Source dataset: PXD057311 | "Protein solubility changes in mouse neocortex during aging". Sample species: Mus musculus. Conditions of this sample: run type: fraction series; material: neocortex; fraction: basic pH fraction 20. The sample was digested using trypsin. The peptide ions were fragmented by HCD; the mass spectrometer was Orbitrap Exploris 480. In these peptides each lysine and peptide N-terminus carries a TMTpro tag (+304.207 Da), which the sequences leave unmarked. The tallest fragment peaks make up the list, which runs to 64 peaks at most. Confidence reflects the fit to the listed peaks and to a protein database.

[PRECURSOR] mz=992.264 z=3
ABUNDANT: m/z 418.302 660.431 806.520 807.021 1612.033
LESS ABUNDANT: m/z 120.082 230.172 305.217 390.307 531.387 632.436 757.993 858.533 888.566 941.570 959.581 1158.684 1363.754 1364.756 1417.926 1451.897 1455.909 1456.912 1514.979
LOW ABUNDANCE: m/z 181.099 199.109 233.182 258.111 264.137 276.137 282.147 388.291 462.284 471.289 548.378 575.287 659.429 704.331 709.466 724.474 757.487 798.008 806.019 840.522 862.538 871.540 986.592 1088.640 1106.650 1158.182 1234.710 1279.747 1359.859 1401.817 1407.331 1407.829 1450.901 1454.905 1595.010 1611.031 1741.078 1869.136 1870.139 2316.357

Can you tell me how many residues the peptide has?
It contains 18 residues.

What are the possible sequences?
ILEPTTFQEPPPKPSRPK
Probability: 0.99

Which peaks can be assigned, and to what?
548.38 [y2], 888.57 [y5], 1417.93 [y7], 709.47 [y7²⁺], 1514.98 [y8], 757.99 [y8²⁺], 1612.03 [y9], 806.52 [y9²⁺], 1741.08 [y10], 1869.14 [y11], 1158.18 [y15²⁺], 418.30 [b1], 531.39 [b2], 660.43 [b3], 757.49 [b4], 858.53 [b5], 959.58 [b6], 1106.65 [b7], 1234.71 [b8], 1363.75 [b9], 871.54 [y5-NH3], 1595.01 [y9-NH3], 798.01 [y9-NH3²⁺], 840.52 [b5-H2O], 941.57 [b6-H2O], 1088.64 [b7-H2O], 390.31 [a1], 632.44 [a3], 986.59 [p-NH3³⁺], 181.10 [int. PT-H2O], 199.11 [int. PT], 258.11 [int. QE], 276.14 [int. FQ], 575.29 [int. PTTFQ], 704.33 [int. PTTFQE], 724.47 [int. PPPK], 120.08 [imm F], 305.22 [intact tag], 807.02 [y9²⁺ M+1], 1158.68 [y15²⁺ M+1], 1364.76 [b9 M+1], 1870.14 [y11 M+1]

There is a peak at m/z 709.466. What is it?
m/z 709.466 represents y7²⁺, namely the last 7 residues (PKPSRPK), charge 2+.